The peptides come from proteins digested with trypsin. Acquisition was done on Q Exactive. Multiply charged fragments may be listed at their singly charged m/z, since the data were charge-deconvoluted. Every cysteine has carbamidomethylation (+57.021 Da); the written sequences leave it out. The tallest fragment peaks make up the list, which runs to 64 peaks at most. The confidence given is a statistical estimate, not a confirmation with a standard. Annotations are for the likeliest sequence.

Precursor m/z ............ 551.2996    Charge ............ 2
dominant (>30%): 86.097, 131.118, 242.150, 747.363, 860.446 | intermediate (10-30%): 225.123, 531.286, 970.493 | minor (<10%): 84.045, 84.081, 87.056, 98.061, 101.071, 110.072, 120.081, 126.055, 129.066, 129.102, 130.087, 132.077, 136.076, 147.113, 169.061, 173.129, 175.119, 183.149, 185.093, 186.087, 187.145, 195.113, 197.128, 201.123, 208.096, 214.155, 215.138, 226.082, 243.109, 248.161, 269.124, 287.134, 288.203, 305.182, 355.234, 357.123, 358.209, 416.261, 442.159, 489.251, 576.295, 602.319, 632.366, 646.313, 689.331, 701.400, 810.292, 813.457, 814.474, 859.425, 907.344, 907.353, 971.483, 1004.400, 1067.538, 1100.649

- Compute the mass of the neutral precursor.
  M = (m/z − 1.00728) × 2 = 1100.585 Da.

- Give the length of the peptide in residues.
  9 residues in total.

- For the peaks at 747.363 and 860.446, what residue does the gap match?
  The spacing of 113.083 matches leucine or isoleucine (L/I), whose residue mass is 113.084.

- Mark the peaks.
  175.119 = y1; 416.261 = y3; 531.286 = y4; 646.313 = y5; 747.363 = y6; 860.446 = y7; 242.150 = b2; 355.234 = b3; 970.493 = y8-H2O; 971.483 = y8-NH3; 225.123 = b2-NH3; 214.155 = a2; 187.145 = internal IT-CO; 197.128 = internal IT-H2O; 215.138 = internal IT; 84.045 = imm Q-NH3; 86.097 = imm L/I; 101.071 = imm Q

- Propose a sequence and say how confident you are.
  LQITDDLQR
Confidence: 0.99

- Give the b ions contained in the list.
  b2 and b3.